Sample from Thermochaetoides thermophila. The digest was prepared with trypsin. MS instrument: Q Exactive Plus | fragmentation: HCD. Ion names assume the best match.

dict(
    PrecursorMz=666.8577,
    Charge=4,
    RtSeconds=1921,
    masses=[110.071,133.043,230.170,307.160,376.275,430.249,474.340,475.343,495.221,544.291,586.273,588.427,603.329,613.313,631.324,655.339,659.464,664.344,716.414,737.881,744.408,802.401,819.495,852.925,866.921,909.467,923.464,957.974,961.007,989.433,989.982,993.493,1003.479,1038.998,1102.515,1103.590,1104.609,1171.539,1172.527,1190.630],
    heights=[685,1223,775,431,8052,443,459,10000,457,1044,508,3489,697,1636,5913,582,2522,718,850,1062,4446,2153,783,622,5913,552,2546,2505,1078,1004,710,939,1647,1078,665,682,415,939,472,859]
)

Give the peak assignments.
ion	m/z
y1 +K[TMT6plex]	376.275
y2 +V	475.343
y3 +L	588.427
y4 +A	659.464
y5 +C[Carbamidomethyl]	819.495
y14^2+	961.007
b2 +[TMT6plex]-AE	430.249
b3 +N	544.291
b4 +S	631.324
b5 +I	744.408
b8 +PYV	1103.590
b9 +S	1190.630
b10^2+ +H	664.344
b11^2+ +F	737.881
b12^2+ +E	802.401
b13^2+ +E	866.921
b14^2+ +L	923.464
b15^2+ +C[Carbamidomethyl]	1003.479
b16^2+ +A	1038.998
b4-H2O	613.313
b10-H2O^2+	655.339
a4	603.329
a5	716.414
immonium H	110.071
immonium C(cam)	133.043
intact tag	230.170

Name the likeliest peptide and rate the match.
[TMT6plex]-AENSIPYVSHFEELC[Carbamidomethyl]ALVK[TMT6plex]
Certainty: secure